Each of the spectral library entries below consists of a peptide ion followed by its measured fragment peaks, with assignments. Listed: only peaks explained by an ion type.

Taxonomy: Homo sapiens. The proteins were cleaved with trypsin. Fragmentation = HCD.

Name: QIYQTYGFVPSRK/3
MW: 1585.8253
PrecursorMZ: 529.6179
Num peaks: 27
101.072 13 a(1)
120.081 89 immonium F
129.103 21 y(1)-H2O
130.087 10 y(1)-NH3
136.076 100 immonium Y
147.113 18 y(1)
169.133 6 VP-CO internal
197.129 21 VP internal
214.155 15 a(2)
242.150 6 b(2)
244.152 18 y(4)^2
292.128 9 YQ internal
390.247 5 y(3)
470.274 5 y(4)-NH3
487.299 92 y(4)
527.786 5 y(9)^2
583.305 6 y(10)-NH3^2
586.369 13 y(5)
616.310 10 b(5)-H2O
664.346 5 y(11)-H2O^2
673.347 5 y(11)^2
733.429 8 y(6)
790.456 28 y(7)
836.389 13 b(7)-H2O
953.512 6 y(8)
983.458 10 b(8)-H2O
1054.571 7 y(9)
Probability correct: 99%

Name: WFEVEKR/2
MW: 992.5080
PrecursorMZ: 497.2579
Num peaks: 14
72.081 42 immonium V
84.045 4 immonium E-H2O
84.081 20 immonium K-NH3
102.055 15 immonium E
120.081 35 immonium F
159.091 100 immonium W
175.119 44 y(1)
303.214 32 y(2)
306.161 30 a(2)
432.255 4 y(3)
488.749 20 precursor-NH3^2
531.326 26 y(4)
660.366 75 y(5)
807.435 49 y(6)
Probability correct: 99%

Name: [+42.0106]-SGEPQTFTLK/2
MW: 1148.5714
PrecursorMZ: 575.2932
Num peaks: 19
102.055 29 a(1)
120.080 12 immonium F
129.102 31 y(1)-H2O
130.085 9 y(1)-NH3
147.113 26 y(1)
159.076 21 a(2)
169.061 32 b(2)-H2O
187.071 62 b(2)
226.118 18 PQ internal
260.197 4 y(2)
288.118 18 a(3)
316.113 14 b(3)
327.167 6 PQT internal
361.244 7 y(3)
409.232 7 y(7)-NH3^2
417.740 62 y(7)^2
609.366 18 y(5)
737.422 16 y(6)
834.470 100 y(7)
Probability correct: 99%

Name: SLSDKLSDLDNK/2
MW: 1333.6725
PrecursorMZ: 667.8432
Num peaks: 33
129.102 68 y(1)-H2O
130.086 12 y(1)-NH3
147.113 15 y(1)
173.128 100 a(2)
201.123 42 b(2)
244.128 18 y(2)-NH3
261.156 65 y(2)
313.150 8 SDK-H2O internal
331.159 9 SDK internal
376.185 14 y(3)
403.181 9 b(4)
444.243 11 LSDK internal
489.267 22 y(4)
531.277 10 b(5)
559.275 4 y(10)-NH3^2
567.786 35 y(10)^2
604.291 8 y(5)
624.328 8 y(11)^2
626.353 10 b(6)-H2O
644.360 16 b(6)
658.844 15 precursor-H2O^2
659.331 17 precursor-NH3^2
691.325 31 y(6)
731.393 7 b(7)
804.408 39 y(7)
828.413 7 b(8)-H2O
846.416 19 b(8)
932.505 12 y(8)
1047.536 16 y(9)
1074.529 28 b(10)
1116.549 4 y(10)-H2O
1117.539 15 y(10)-NH3
1134.564 41 y(10)
Probability correct: 99%

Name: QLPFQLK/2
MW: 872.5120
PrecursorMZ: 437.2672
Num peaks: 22
120.082 29 immonium F
129.103 22 y(1)-H2O
130.087 11 y(1)-NH3
147.114 15 y(1)
214.157 46 a(2)
217.135 9 PF-CO internal
224.141 20 b(2)-H2O
225.125 3 b(2)-NH3
242.151 10 b(2)
245.131 8 PF internal
260.199 11 y(2)
276.136 3 FQ internal
316.695 59 y(5)^2
370.247 8 y(3)-H2O
371.233 11 y(3)-NH3
373.190 42 PFQ internal
388.257 10 y(3)
428.261 21 precursor-H2O^2
486.274 14 b(4)
535.327 21 y(4)
596.326 4 b(5)-H2O
632.382 100 y(5)
Probability correct: 99%